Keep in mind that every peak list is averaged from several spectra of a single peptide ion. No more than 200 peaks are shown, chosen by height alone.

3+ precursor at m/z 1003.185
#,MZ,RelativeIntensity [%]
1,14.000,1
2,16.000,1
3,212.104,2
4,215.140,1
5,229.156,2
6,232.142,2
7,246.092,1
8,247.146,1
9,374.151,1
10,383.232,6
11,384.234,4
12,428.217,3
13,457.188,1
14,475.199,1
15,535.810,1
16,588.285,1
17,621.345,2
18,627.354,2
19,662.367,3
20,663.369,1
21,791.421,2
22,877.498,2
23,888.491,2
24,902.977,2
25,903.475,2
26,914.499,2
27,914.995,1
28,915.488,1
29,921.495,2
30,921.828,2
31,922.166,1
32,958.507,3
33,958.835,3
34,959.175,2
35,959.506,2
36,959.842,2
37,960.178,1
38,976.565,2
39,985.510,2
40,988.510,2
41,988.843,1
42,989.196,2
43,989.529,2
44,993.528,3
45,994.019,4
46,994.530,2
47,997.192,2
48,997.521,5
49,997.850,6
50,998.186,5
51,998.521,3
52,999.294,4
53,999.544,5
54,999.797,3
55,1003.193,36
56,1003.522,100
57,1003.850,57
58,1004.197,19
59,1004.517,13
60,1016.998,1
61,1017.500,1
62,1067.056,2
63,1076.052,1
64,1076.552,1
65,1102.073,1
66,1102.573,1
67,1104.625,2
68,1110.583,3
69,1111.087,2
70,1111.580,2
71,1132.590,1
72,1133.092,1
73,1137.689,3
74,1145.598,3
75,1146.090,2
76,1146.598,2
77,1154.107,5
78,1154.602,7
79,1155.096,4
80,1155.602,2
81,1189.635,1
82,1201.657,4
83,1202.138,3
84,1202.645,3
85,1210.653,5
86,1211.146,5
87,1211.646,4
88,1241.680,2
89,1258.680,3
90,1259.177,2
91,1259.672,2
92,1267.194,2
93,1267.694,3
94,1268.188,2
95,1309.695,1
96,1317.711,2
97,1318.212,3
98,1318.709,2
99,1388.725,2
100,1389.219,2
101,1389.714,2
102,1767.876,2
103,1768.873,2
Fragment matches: TL internal (215.140), y2 (232.142), b2 (246.092), b3 (374.151), ENAL internal (428.217), b4-H2O (457.188), b4 (475.199), y10 2+ (535.810), b5 (588.285), y16 2+ (914.499), y16 2+ isotope (914.995), y16 2+ 2nd isotope (915.488), y25 3+ (921.495), y25 3+ isotope (921.828), y25 3+ 2nd isotope (922.166), y26 3+ (959.506), y26 3+ isotope (959.842), y26 3+ 2nd isotope (960.178), y18 2+ (993.528), y18 2+ isotope (994.019), y18 2+ 2nd isotope (994.530), parent-H2O 3+ (997.192), parent-NH3 3+ (997.521), parent-NH3 3+ isotope (997.850), parent-NH3 3+ 2nd isotope (998.186), parent-NH3 3+ 3rd isotope (998.521), parent 3+ (1003.193), parent 3+ isotope (1003.522), parent 3+ 2nd isotope (1003.850), parent 3+ 3rd isotope (1004.197), y19 2+ (1067.056), y20-NH3 2+ (1102.073), y20-NH3 2+ isotope (1102.573), y20 2+ (1110.583), y20 2+ isotope (1111.087), y20 2+ 2nd isotope (1111.580), y22-NH3 2+ (1202.138), y22-NH3 2+ isotope (1202.645), y22 2+ (1210.653), y22 2+ isotope (1211.146), y22 2+ 2nd isotope (1211.646), y23-NH3 2+ (1258.680), y23-NH3 2+ isotope (1259.177), y23-NH3 2+ 2nd isotope (1259.672), y23 2+ (1267.194), y23 2+ isotope (1267.694), y23 2+ 2nd isotope (1268.188), y24 2+ (1317.711), y24 2+ isotope (1318.212), y24 2+ 2nd isotope (1318.709), b25 2+ (1388.725), b25 2+ isotope (1389.219), b25 2+ 2nd isotope (1389.714)
Rank 1: MNQTLLSSFGTPFERVENALAALREGR, probable
Modified residues: none; Formula: C130H211N39O41S; Bond coverage: 11 of 26; Source protein: 3,4-dihydroxy-2-butanone 4-phosphate synthase (ribB, P0A7J0); Residues the ladder does not order: L6-S7, G10-T11, P12-E17, N18-E25, G26-R27

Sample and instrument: Source organism: Escherichia coli. Fragmentation: HCD.